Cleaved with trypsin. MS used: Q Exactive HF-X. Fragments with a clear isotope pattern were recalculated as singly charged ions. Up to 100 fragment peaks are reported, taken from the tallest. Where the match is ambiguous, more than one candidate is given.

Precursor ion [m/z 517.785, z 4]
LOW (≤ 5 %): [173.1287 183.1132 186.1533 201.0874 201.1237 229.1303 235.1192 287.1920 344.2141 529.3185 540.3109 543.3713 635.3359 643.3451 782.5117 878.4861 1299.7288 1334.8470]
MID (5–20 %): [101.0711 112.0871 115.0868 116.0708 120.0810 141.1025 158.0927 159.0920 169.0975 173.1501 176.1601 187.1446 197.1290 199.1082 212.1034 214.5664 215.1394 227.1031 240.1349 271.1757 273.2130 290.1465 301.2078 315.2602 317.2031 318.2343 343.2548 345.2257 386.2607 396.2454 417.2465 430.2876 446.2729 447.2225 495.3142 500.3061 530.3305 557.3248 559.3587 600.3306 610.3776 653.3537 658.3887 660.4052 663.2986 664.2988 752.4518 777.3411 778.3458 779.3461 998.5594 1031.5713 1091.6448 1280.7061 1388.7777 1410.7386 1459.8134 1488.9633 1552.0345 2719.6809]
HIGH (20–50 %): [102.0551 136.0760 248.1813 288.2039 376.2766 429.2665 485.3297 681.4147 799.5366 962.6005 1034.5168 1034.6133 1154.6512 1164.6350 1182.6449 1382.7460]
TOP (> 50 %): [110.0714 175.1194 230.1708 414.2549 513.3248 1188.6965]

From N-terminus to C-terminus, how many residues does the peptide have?
The peptide is 17 residues long.

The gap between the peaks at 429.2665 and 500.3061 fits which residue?
That is a gap of 71.0396, so it matches alanine (A) (residue mass 71.0371).

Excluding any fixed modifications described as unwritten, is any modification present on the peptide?
Yes. Modification(s): a TMT 6/10/11-plex tag on the N-terminus.

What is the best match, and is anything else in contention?
[TMT6plex]-AQAGEGVRPSPMQLELR
How sure: high

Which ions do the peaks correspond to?
imm Q 101.0711
imm E 102.0551
imm R-NH3 112.0871
y1-NH3 158.0927
y1 175.1194
tag ion 230.1708
y2-NH3 271.1757
a1 273.2130
y2 288.2039
b1 301.2078
y3 417.2465
b2 429.2665
b3 500.3061
y4 530.3305
b4 557.3248
y5 658.3887
b8 998.5594
a10 1154.6512
b10-H2O 1164.6350
b10 1182.6449
a12 1382.7460
b12 1410.7386

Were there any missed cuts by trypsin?
None present.

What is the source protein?
Pyridoxal kinase (PDXK, O00764), residues 276 to 292.

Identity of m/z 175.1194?
The peak at m/z 175.1194 comes from y1, that is, the last residue (R), charge 1+.